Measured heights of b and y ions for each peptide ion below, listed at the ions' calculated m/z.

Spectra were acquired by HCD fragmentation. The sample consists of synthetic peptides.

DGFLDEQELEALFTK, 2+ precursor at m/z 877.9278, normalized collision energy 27
147.113 = 0.08 y_1
248.160 = 0.25 y_2
320.124 = 1.00 b_3
395.229 = 0.42 y_3
433.208 = 0.12 b_4
508.313 = 0.17 y_4
548.235 = 0.11 b_5
579.350 = 0.27 y_5
677.278 = 0.08 b_6
708.393 = 0.25 y_6
718.369 = 0.16 y_12^2+
805.336 = 0.08 b_7
821.477 = 0.28 y_7
934.379 = 0.09 b_8
950.519 = 0.33 y_8
1047.463 = 0.04 b_9
1078.578 = 0.31 y_9
1207.620 = 0.34 y_10
1247.543 = 0.09 b_11
1322.647 = 0.89 y_11
1435.731 = 0.28 y_12

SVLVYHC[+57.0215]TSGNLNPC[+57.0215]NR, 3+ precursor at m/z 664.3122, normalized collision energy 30
175.119 = 0.14 y_1
187.108 = 0.38 b_2
273.626 = 0.18 y_4^2+
300.192 = 0.18 b_3
330.648 = 0.04 y_5^2+
449.193 = 0.07 y_3
546.245 = 1.00 y_4
660.288 = 0.45 y_5
715.307 = 0.15 y_12^2+
773.372 = 0.18 y_6
796.838 = 0.06 y_13^2+
846.372 = 0.16 y_14^2+
902.914 = 0.31 y_15^2+
1218.557 = 0.16 b_11
1292.547 = 0.12 y_11

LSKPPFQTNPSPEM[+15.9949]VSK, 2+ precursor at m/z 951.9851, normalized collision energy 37
147.113 = 0.33 y_1
201.123 = 0.05 b_2
234.145 = 1.00 y_2
329.218 = 0.06 b_3
333.213 = 0.30 y_3
426.271 = 0.24 b_4
480.249 = 0.25 y_4
609.291 = 0.04 y_5
706.344 = 0.52 y_6
739.353 = 0.10 y_13^2+
787.880 = 0.73 y_14^2+
793.376 = 0.09 y_7
798.451 = 0.05 b_7
890.429 = 0.55 y_8
1004.472 = 0.12 y_9
1013.541 = 0.09 b_9
1105.519 = 0.14 y_10
1197.626 = 0.08 b_11
1233.578 = 0.05 y_11
1477.699 = 0.05 y_13
1574.752 = 0.12 y_14

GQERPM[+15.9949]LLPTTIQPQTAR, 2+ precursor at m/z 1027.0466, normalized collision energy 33
175.119 = 0.52 y_1
186.087 = 0.09 b_2
246.156 = 0.06 y_2
347.204 = 0.06 y_3
471.231 = 0.81 b_4
572.315 = 0.37 y_5
700.374 = 0.16 y_6
813.458 = 0.09 y_7
828.403 = 0.08 b_7
869.985 = 0.21 y_15^2+
914.505 = 0.10 y_8
941.487 = 0.28 b_8
1112.606 = 1.00 y_10
1225.690 = 0.23 y_11
1338.774 = 0.10 y_12
1481.778 = 0.27 b_13

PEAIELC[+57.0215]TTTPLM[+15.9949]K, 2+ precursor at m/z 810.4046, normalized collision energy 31
147.113 = 0.08 y_1
227.103 = 0.53 b_2
294.148 = 0.15 y_2
298.140 = 1.00 b_3
411.224 = 0.25 b_4
504.285 = 0.66 y_4
540.266 = 0.27 b_5
540.775 = 0.03 y_9^2+
605.333 = 0.10 y_5
653.350 = 0.17 b_6
706.380 = 0.07 y_6
807.428 = 0.11 y_7
813.381 = 0.05 b_7
914.429 = 0.04 b_8
967.459 = 0.28 y_8
1080.543 = 0.22 y_9
1209.585 = 0.27 y_10
1322.669 = 0.09 y_11
1393.707 = 0.12 y_12
1522.749 = 0.05 y_13

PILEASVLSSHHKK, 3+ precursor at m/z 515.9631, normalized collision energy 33
147.113 = 0.20 y_1
211.144 = 0.60 b_2
275.166 = 0.02 y_4^2+
275.208 = 0.17 y_2
318.682 = 0.03 y_5^2+
324.228 = 0.15 b_3
362.198 = 0.08 y_6^2+
412.267 = 0.21 y_3
418.741 = 0.14 y_7^2+
453.271 = 0.11 b_4
468.275 = 0.05 y_8^2+
511.791 = 0.13 y_9^2+
524.308 = 0.14 b_5
547.309 = 0.29 y_10^2+
549.326 = 0.10 y_4
611.340 = 0.15 b_6
611.831 = 0.31 y_11^2+
636.358 = 0.17 y_5
668.373 = 1.00 y_12^2+
700.388 = 0.02 b_13^2+
710.408 = 0.04 b_7
723.390 = 0.55 y_6
724.915 = 0.22 y_13^2+
836.474 = 0.39 y_7
935.542 = 0.09 y_8
1022.574 = 0.13 y_9
1093.611 = 0.13 y_10
1222.654 = 0.05 y_11

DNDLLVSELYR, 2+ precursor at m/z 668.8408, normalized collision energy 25
175.119 = 0.05 y_1
230.077 = 0.13 b_2
338.182 = 0.09 y_2
345.104 = 0.66 b_3
451.266 = 0.07 y_3
458.188 = 0.42 b_4
571.272 = 0.25 b_5
580.309 = 0.09 y_4
667.341 = 0.75 y_5
670.341 = 0.09 b_6
757.373 = 0.01 b_7
766.409 = 1.00 y_6
879.493 = 0.74 y_7
886.415 = 0.01 b_8
992.578 = 0.14 y_8
999.499 = 0.01 b_9
1107.604 = 0.11 y_9

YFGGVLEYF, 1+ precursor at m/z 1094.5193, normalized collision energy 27
166.086 = 0.14 y_1
311.139 = 0.37 b_2
329.150 = 0.70 y_2
368.160 = 0.14 b_3
425.182 = 0.66 b_4
458.192 = 0.08 y_3
524.250 = 1.00 b_5
571.276 = 0.20 y_4
637.334 = 0.48 b_6
766.377 = 0.86 b_7
784.388 = 0.10 y_7
929.440 = 0.42 b_8
931.456 = 0.05 y_8

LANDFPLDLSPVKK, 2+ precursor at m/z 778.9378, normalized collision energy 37
147.113 = 0.13 y_1
185.128 = 0.42 b_2
275.208 = 0.30 y_2
299.171 = 0.18 b_3
374.276 = 0.04 y_3
414.198 = 0.30 b_4
450.282 = 0.01 y_8^2+
471.329 = 0.79 y_4
498.808 = 0.10 y_9^2+
558.361 = 0.31 y_5
561.267 = 0.04 b_5
671.445 = 0.24 y_6
786.472 = 0.20 y_7
899.556 = 0.15 y_8
996.609 = 1.00 y_9
1143.677 = 0.14 y_10
1258.704 = 0.07 y_11
1372.747 = 0.04 y_12
1443.784 = 0.02 y_13

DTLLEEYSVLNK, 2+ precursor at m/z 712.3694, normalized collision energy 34
147.113 = 0.77 y_1
217.082 = 0.65 b_2
261.156 = 0.52 y_2
330.166 = 0.57 b_3
374.240 = 0.53 y_3
443.250 = 0.13 b_4
473.308 = 0.19 y_4
560.340 = 0.37 y_5
723.404 = 0.41 y_6
852.446 = 0.55 y_7
981.489 = 1.00 y_8
1094.573 = 0.47 y_9
1207.657 = 0.08 y_10

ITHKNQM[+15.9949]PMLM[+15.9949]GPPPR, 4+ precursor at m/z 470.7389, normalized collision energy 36
175.119 = 0.32 y_1
215.139 = 0.13 b_2
233.642 = 0.09 y_4^2+
272.172 = 0.24 y_2
352.198 = 0.16 b_3
369.224 = 0.57 y_3
404.207 = 0.03 b_10^3+
466.277 = 0.41 y_4
483.745 = 0.13 b_8^2+
523.299 = 1.00 y_5
549.265 = 0.43 b_9^2+
670.334 = 0.09 y_6
783.418 = 0.03 y_7

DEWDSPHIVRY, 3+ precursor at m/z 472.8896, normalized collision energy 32
182.081 = 0.10 y_1
245.077 = 0.34 b_2
338.182 = 0.14 y_2
344.200 = 0.75 y_5^2+
392.727 = 1.00 y_6^2+
431.156 = 0.01 b_3
436.243 = 0.43 y_7^2+
437.251 = 0.40 y_3
493.756 = 0.73 y_8^2+
540.243 = 0.01 b_9^2+
550.335 = 0.58 y_4
586.796 = 0.48 y_9^2+
651.317 = 0.01 y_10^2+
687.394 = 0.37 y_5
784.446 = 0.51 y_6
871.478 = 0.29 y_7
986.505 = 0.23 y_8